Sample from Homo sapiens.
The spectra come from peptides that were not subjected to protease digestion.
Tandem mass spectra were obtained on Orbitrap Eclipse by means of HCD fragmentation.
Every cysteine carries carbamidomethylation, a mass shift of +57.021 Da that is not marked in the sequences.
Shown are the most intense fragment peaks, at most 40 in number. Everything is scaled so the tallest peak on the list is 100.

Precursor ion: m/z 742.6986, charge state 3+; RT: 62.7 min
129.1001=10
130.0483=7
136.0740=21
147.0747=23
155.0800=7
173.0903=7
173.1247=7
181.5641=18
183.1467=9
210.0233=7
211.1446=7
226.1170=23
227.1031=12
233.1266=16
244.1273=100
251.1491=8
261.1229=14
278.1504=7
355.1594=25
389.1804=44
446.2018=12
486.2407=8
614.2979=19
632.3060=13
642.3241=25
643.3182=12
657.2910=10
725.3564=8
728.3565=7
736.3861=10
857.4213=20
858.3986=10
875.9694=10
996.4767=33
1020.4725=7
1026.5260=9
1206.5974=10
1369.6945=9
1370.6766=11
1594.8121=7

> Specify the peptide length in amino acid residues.
It contains 19 residues.

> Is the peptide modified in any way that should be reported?
No, there is none to report.

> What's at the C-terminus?
Glutamine, symbol Q.

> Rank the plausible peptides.
GPYQPVPEQPLYPQPYQPQ
Estimated probability: 99%

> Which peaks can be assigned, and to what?
y1-NH3 = 130.0483; immonium Y = 136.0740; y1 = 147.0747; b2 = 155.0800; PL-CO internal = 183.1467; PL internal = 211.1446; y2-H2O = 226.1170; y2-NH3 = 227.1031; PY-CO internal = 233.1266; y2 = 244.1273; PY internal = 261.1229; y3-NH3 = 355.1594; PYQ internal = 389.1804; b4 = 446.2018; y5 = 632.3060; b6 = 642.3241; PEQPLY internal = 728.3565; y7 = 857.4213; b9 = 996.4767; y8 = 1020.4725; b11 = 1206.5974; b12 = 1369.6945; b14 = 1594.8121

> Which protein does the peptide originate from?
Statherin (STATH, P02808), residues 38 to 56.

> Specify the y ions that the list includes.
y1, y2, y5, y7 and y8.